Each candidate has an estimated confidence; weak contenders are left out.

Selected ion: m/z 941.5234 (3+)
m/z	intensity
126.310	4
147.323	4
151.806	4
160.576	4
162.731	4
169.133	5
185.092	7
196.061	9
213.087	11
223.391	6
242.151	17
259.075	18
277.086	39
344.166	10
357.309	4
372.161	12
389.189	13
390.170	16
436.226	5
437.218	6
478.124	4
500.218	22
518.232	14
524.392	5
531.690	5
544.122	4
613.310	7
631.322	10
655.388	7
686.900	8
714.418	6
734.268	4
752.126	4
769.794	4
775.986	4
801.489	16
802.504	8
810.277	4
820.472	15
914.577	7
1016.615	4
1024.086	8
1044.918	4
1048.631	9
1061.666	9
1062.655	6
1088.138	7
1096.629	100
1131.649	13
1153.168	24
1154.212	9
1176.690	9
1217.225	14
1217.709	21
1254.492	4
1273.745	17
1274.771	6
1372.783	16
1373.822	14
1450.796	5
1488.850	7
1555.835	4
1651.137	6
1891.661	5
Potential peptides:
1. EM[+15.9949]IQLPGARPILDPVDFLGLQDKIK, probable, 90%
PTMs: oxidation on M2
Monoisotopic mass: 2821.5412 Da
Organism: Homo sapiens
Observed mass: 2821.548 Da
Peak identities:
213.087: b2-CH4SO
242.151: internal-IQ
259.075: b2-H2O
277.086: b2
372.161: b3-H2O
389.189: internal-M[+15.9949]IQ
390.170: b3
500.218: b4-H2O
518.232: b4
613.310: b5-H2O
631.322: b5
686.900: y12++
801.489: y7
914.577: y8
1088.138: y20-NH3++
1096.629: y20++
1153.168: y21++
1176.690: y10
1217.225: y22++
1273.745: y23++
1372.783: y12
1450.796: b13

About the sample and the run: This sample is of Homo sapiens origin. Protease: trypsin. Spectra were acquired by HCD fragmentation.